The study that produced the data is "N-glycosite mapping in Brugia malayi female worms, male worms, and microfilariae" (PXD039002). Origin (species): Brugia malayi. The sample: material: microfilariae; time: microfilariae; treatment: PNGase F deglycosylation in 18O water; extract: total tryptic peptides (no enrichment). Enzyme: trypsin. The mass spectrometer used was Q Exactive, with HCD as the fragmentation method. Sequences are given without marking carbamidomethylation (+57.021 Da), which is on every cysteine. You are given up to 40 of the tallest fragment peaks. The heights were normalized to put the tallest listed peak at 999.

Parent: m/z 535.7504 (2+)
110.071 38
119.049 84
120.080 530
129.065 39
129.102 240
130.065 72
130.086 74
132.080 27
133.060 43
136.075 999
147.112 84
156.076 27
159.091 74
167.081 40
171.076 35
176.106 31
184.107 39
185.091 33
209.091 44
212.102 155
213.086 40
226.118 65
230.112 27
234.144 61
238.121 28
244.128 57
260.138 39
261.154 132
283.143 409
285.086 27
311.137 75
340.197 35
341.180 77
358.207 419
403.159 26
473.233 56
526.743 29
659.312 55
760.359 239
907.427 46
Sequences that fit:
  YFTWDPNK: 99%
Calculated mass: 1069.4869 Da
Share of listed intensity explained: 84%
Bonds covered: 7 of 7
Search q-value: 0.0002
Protein match: BMA-AAGR-4 (bma-aagr-4, A0A0H5S6I5)
Residues: 436-443
Observed mass: 1069.486 Da
Residues the ladder does not order: none
Annotation: 120.080 imm. F, 129.102 y1-H2O, 130.086 y1-NH3, 136.075 imm. Y, 147.112 y1, 159.091 imm. W, 184.107 internal PN-CO, 185.091 internal DP-CO, 212.102 internal PN, 213.086 internal DP, 244.128 y2-NH3, 261.154 y2, 283.143 a2, 311.137 b2, 340.197 y3-H2O, 341.180 y3-NH3, 358.207 y3, 403.159 internal TWD, 473.233 y4, 526.743 prec-H2O 2+, 659.312 y5, 760.359 y6, 907.427 y7